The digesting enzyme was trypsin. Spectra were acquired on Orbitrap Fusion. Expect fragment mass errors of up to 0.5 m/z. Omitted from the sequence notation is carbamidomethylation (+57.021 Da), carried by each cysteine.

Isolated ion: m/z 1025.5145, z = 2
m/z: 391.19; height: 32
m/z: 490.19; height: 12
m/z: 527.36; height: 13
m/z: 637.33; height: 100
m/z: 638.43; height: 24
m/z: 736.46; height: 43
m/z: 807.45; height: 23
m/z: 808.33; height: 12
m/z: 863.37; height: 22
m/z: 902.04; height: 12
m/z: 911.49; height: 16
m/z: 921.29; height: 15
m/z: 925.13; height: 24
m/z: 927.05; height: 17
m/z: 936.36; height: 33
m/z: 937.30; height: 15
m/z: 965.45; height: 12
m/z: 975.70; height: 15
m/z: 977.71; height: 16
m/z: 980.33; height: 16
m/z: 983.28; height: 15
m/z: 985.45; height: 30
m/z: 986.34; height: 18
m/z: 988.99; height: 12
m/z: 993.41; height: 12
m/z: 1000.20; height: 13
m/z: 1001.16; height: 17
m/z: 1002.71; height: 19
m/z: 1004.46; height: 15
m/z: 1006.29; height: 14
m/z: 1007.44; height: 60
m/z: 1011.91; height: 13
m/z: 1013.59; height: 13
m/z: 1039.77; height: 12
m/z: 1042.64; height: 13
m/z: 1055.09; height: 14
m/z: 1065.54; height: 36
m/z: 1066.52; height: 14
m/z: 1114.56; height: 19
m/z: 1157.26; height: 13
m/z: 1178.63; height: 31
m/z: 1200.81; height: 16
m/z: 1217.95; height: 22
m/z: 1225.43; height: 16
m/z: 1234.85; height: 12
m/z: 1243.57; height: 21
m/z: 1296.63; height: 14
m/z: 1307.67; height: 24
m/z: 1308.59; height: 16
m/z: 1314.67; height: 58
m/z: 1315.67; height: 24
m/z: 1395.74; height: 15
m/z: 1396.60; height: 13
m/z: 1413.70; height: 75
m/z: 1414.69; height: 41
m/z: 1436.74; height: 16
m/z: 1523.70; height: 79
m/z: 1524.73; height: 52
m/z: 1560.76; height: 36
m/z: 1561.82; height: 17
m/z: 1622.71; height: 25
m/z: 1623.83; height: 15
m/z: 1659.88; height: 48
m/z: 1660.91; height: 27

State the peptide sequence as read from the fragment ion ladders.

The precursor appears at m/z 1025.5145 with charge 2+; its neutral mass is 2049.014 Da.

Starting from water plus a proton (19.018), the y series reads from the C-terminus:
y? 391.19: +372.17 = tentatively W + W
y? 490.19: +99.00 = V
y? 637.33: +147.14 = F
y? 736.46: +99.13 = V
y? 807.45: +70.99 = A
y? 936.36: +128.91 = E
y? 1065.54: +129.18 = E
y? 1178.63: +113.09 = L/I
y? 1307.67: +129.04 = E
y? 1436.74: +129.07 = E
y? 1523.70: +86.96 = S
y? 1622.71: +99.01 = V
From the last y ion to the whole peptide (MH+): 427.31 = an unassigned stretch

b-ion ladder, read starting at the N-terminus, from a single proton (1.007):
b? 527.36: +526.35 = an unassigned stretch
b? 985.45: +458.09 = an unassigned stretch
b? 1114.56: +129.11 = E
b? 1243.57: +129.01 = E
b? 1314.67: +71.10 = A
b? 1413.70: +99.03 = V
b? 1560.76: +147.06 = F
b? 1659.88: +99.12 = V
MH+ minus water minus the last b ion: 372.13 = tentatively W + W

Result: [gap 427.31]VSEELEEAVFV[gap 372.17], incomplete where a mass is shown. L stands for leucine or isoleucine, which have the same mass.

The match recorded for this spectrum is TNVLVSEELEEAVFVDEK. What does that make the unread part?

427.31: TNVL, 427.243 by calculation
372.17: DEK, 372.164 by calculation
The peptide's calculated mass is 2049.015 Da.

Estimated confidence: confident
Fragment ions: {"y3": 391.19, "y4": 490.19, "y5": 637.33, "y6": 736.46, "y7": 807.45, "y8": 936.36, "y9": 1065.54, "y10": 1178.63, "y11": 1307.67, "y12": 1436.74, "y13": 1523.70, "y14": 1622.71, "b5": 527.36, "b9": 985.45, "b10": 1114.56, "b11": 1243.57, "b12": 1314.67, "b13": 1413.70, "b14": 1560.76, "b15": 1659.88, "b12-H2O": 1296.63, "b13-H2O": 1395.74, "y5 13C": 638.43, "y7 13C": 808.33, "y8 13C": 937.30, "b9 13C": 986.34, "y9 13C": 1066.52, "y11 13C": 1308.59, "b12 13C": 1315.67, "b13-H2O 13C": 1396.60, "b13 13C": 1414.69, "y13 13C": 1524.73, "b14 13C": 1561.82, "y14 13C": 1623.83, "b15 13C": 1660.91}